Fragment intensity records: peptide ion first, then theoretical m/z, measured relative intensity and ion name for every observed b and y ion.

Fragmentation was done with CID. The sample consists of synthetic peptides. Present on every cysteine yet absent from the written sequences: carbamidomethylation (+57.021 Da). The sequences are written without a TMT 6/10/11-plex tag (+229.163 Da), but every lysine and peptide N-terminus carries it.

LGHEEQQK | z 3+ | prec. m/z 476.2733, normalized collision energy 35
252.671:34 = y2(2+)
269.171:102 = b3(2+)
316.700:79 = y3(2+)
333.692:363 = b4(2+)
343.254:23 = b1
376.276:704 = y1
381.221:23 = y4(2+)
398.214:999 = b5(2+)
400.276:68 = b2
445.743:125 = y5(2+)
462.243:897 = b6(2+)
504.334:568 = y2
526.272:340 = b7(2+)
537.335:431 = b3
542.783:57 = y7(2+)
632.393:352 = y3
666.377:204 = b4
761.435:91 = y4
795.420:182 = b5
890.478:23 = y5
923.478:23 = b6

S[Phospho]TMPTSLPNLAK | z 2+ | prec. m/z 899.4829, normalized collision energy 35
376.276:220 = y1
397.169:70 = b1
447.313:130 = y2
498.216:10 = b2
560.397:60 = y3
585.358:200 = y9(2+)
629.257:250 = b3
674.440:20 = y4
701.402:10 = y11(2+)
726.310:20 = b4
771.493:999 = y5
827.357:80 = b5
884.577:160 = y6
971.609:130 = y7
1027.473:50 = b7
1072.656:30 = y8
1124.526:10 = b8
1169.709:969 = y9
1238.569:30 = b9
1300.750:110 = y10
1351.653:40 = b10
1401.797:130 = y11
1422.690:90 = b11

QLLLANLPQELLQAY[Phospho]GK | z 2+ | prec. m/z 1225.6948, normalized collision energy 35
358.229:50 = b1
376.276:30 = y1
433.297:60 = y2
471.313:150 = b2
584.397:310 = b3
676.327:90 = y3
697.481:340 = b4
728.376:10 = y10(2+)
747.364:180 = y4
768.518:320 = b5
784.918:20 = y11(2+)
875.423:10 = y5
882.561:599 = b6
988.507:170 = y6
990.542:10 = y15(2+)
995.645:999 = b7
1047.084:20 = y16(2+)
1092.698:60 = b8
1101.591:160 = y7
1230.633:10 = y8
1349.799:120 = b10
1358.692:140 = y9
1455.745:919 = y10
1462.883:110 = b11
1568.829:150 = y11
1575.967:110 = b12
1682.872:210 = y12
1704.026:100 = b13
1753.909:210 = y13
1775.063:60 = b14
1866.993:120 = y14
1980.077:40 = y15

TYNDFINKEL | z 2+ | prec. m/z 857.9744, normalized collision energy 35
331.218:81 = b1
494.281:61 = b2
608.324:91 = b3
611.337:20 = y8(2+)
618.402:81 = y3
723.351:999 = b4
727.906:848 = b8(2+)
732.445:242 = y4
792.427:969 = b9(2+)
845.529:121 = y5
870.419:91 = b5
983.504:182 = b6
992.598:838 = y6
1097.547:91 = b7
1107.625:91 = y7
1221.668:131 = y8
1384.731:141 = y9

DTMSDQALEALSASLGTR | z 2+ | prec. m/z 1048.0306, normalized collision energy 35
333.188:20 = y3
345.197:130 = b1
446.245:130 = b2
533.304:80 = y5
559.314:20 = y11(2+)
577.285:130 = b3
604.341:60 = y6
664.317:90 = b4
691.373:170 = y7
779.344:999 = b5
804.457:130 = y8
875.495:410 = y9
907.403:200 = b6
978.440:300 = b7
1004.537:210 = y10
1091.524:200 = b8
1117.621:200 = y11
1188.658:180 = y12
1220.567:300 = b9
1291.604:180 = b10
1316.717:669 = y13
1404.688:150 = b11
1431.744:100 = y14
1491.720:40 = b12
1518.776:150 = y15
1562.757:20 = b13
1649.816:70 = y16
1750.864:120 = y17
1920.942:30 = b17

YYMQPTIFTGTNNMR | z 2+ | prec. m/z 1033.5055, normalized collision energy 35
393.234:140 = b1
534.245:10 = y4
556.297:240 = b2
635.293:20 = y5
687.337:310 = b3
692.314:60 = y6
793.362:90 = y7
815.396:639 = b4
912.449:10 = b5
940.431:210 = y8
1013.496:80 = b6
1053.515:60 = y9
1126.580:140 = b7
1154.562:40 = y10
1251.615:999 = y11
1273.649:80 = b8
1374.697:40 = b9
1379.674:170 = y12
1431.718:10 = b10
1510.714:160 = y13
1532.766:10 = b11
1646.809:10 = b12
1673.777:150 = y14
1760.852:10 = b13
1891.892:30 = b14

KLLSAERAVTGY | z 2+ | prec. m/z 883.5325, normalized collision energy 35
340.150:14 = y3
439.219:27 = y4
477.238:27 = y9(2+)
510.256:14 = y5
550.858:205 = b6(2+)
587.428:465 = b1
590.322:27 = y11(2+)
628.908:438 = b7(2+)
664.427:178 = b8(2+)
666.357:410 = y6
700.512:410 = b2
713.961:246 = b9(2+)
764.485:150 = b10(2+)
792.995:999 = b11(2+)
795.400:96 = y7
813.596:274 = b3
866.437:192 = y8
900.628:96 = b4
953.469:287 = y9
971.665:110 = b5
1066.553:233 = y10
1100.708:370 = b6
1179.637:356 = y11
1256.809:27 = b7
1327.846:14 = b8
1426.915:27 = b9

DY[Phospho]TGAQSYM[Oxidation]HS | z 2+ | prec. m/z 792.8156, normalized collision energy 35
243.109:130 = y2
345.197:130 = b1
384.653:20 = y6(2+)
390.144:130 = y3
420.171:10 = y7(2+)
499.206:10 = y9(2+)
553.208:80 = y4
588.227:130 = b2
620.721:20 = y10(2+)
640.240:260 = y5
689.274:60 = b3
740.294:999 = b10(2+)
746.296:160 = b4
768.298:60 = y6
817.333:280 = b5
839.335:50 = y7
896.357:40 = y8
945.392:619 = b6
997.404:60 = y9
1032.424:80 = b7
1195.487:130 = b8
1240.434:80 = y10
1342.522:569 = b9

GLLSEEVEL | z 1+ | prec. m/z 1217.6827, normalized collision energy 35
400.276:70 = b2
513.360:140 = b3
600.392:110 = b4
729.434:250 = b5
858.477:879 = b6
957.545:789 = b7
1086.588:999 = b8

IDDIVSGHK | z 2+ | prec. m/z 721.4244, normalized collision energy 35
329.198:20 = y4(2+)
343.254:100 = b1
376.276:390 = y1
458.281:400 = b2
492.787:10 = y7(2+)
513.335:210 = y2
533.790:10 = b8(2+)
550.301:20 = y8(2+)
570.356:220 = y3
573.308:999 = b3
657.388:420 = y4
686.392:300 = b4
756.457:260 = y5
785.461:300 = b5
869.541:749 = y6
872.493:120 = b6
929.514:100 = b7
984.568:390 = y7
1066.573:160 = b8
1099.594:180 = y8

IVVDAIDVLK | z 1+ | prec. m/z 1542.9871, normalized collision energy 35
442.323:30 = b2
489.360:90 = y2
541.391:70 = b3
588.428:340 = y3
656.418:500 = b4
703.455:160 = y4
727.455:260 = b5
816.539:60 = y5
840.539:270 = b6
887.576:569 = y6
955.566:999 = b7
1002.603:130 = y7
1054.635:729 = b8
1101.672:120 = y8
1167.719:529 = b9
1200.740:180 = y9

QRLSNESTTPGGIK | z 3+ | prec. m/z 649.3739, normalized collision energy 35
350.731:380 = y5(2+)
376.276:190 = y1
401.255:50 = y6(2+)
414.748:10 = b5(2+)
479.269:220 = b6(2+)
489.360:50 = y2
522.785:100 = b7(2+)
546.381:150 = y3
559.816:50 = y9(2+)
573.309:180 = b8(2+)
603.403:270 = y4
616.838:100 = y10(2+)
623.833:999 = b9(2+)
627.414:100 = b3
672.359:20 = b10(2+)
700.456:949 = y5
729.381:110 = b12(2+)
785.923:90 = b13(2+)
794.946:40 = y13(2+)
801.503:70 = y6
902.551:30 = y7
957.531:20 = b6
989.583:60 = y8
1044.564:10 = b7
1145.611:40 = b8
1246.659:140 = b9